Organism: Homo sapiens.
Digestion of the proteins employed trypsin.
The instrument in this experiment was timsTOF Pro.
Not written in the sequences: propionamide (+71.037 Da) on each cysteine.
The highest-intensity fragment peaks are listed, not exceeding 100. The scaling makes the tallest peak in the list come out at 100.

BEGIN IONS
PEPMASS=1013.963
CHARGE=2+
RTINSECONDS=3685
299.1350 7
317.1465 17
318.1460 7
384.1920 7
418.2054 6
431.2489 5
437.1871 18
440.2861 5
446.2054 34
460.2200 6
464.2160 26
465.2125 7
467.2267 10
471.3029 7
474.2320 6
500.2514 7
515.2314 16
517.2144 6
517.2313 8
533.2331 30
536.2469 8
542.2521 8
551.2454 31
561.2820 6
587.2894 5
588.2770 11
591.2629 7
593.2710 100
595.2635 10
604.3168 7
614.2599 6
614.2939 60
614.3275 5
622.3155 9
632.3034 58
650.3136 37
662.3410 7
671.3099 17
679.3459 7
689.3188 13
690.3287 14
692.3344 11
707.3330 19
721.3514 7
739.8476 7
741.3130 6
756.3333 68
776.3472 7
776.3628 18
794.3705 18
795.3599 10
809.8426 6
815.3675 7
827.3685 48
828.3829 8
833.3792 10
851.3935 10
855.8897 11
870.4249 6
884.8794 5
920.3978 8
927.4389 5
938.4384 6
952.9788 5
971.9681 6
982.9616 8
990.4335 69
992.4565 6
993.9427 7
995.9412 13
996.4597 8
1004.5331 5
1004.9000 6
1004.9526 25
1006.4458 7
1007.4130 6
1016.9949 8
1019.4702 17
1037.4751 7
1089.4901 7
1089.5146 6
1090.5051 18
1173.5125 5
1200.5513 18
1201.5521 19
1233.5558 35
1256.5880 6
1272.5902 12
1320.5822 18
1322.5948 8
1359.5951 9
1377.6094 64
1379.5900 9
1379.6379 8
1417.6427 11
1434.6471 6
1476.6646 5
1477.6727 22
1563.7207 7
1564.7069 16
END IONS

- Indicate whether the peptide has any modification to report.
  Yes, the peptide is modified: oxidation on M18.

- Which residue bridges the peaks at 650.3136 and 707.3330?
  The distance between the peaks is 57.0194, which fits the residue mass of glycine (G), 57.0215.

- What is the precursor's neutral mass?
  The expression (m/z − 1.00728) × 2 evaluates to 2025.911 Da.

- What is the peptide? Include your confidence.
  SGATFSVGSGSVYAYGVM(+15.99)DR - 99%

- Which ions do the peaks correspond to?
  299.1350 (b4-H2O), 317.1465 (b4), 437.1871 (y3), 446.2054 (b5-H2O), 464.2160 (b5), 533.2331 (b6-H2O), 536.2469 (y4), 551.2454 (b6), 593.2710 (y5), 622.3155 (a7), 632.3034 (b7-H2O), 650.3136 (b7), 689.3188 (y13++), 692.3344 (y6-CH4SO), 707.3330 (b8), 756.3333 (y6), 776.3628 (b9-H2O), 794.3705 (b9), 827.3685 (y7), 833.3792 (b10-H2O), 851.3935 (b10), 855.8897 (y16++), 920.3978 (b11-H2O), 938.4384 (b11), 990.4335 (y8), 1004.9526 (precursor-H2O++), 1019.4702 (b12-H2O), 1037.4751 (b12), 1089.5146 (y9), 1200.5513 (b13), 1201.5521 (b13 13C), 1233.5558 (y11), 1256.5880 (y12-CH4SO), 1320.5822 (y12), 1359.5951 (y13-H2O), 1377.6094 (y13), 1434.6471 (b15), 1476.6646 (y14), 1563.7207 (y15)